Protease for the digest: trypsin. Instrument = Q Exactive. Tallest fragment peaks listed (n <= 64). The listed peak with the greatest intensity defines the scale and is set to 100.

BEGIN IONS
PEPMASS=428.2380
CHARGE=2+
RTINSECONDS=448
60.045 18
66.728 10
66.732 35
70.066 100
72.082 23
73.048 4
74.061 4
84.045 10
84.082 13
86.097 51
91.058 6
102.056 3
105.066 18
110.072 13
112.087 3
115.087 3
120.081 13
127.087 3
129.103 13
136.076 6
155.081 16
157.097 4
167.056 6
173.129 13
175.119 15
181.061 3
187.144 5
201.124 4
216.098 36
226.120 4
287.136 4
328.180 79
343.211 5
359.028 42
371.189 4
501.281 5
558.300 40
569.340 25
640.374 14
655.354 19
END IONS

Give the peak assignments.
175.119 [y1 +R]; 343.211 [y3 +PA]; 501.281 [y5 +AS]; 558.300 [y6 +G]; 655.354 [y7 +P]; 328.180 [y7++]; 201.124 [b2 +LS]; 173.129 [a2]; 127.087 [internal PG-CO]; 155.081 [internal PG]; 216.098 [internal GAS]; 226.120 [internal PGA]; 60.045 [Imm-S]; 70.066 [Imm-P]; 86.097 [Imm-L/I]; 112.087 [Imm-R-NH3]

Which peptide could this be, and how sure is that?
LSPGASPAR
Estimated probability: 0.98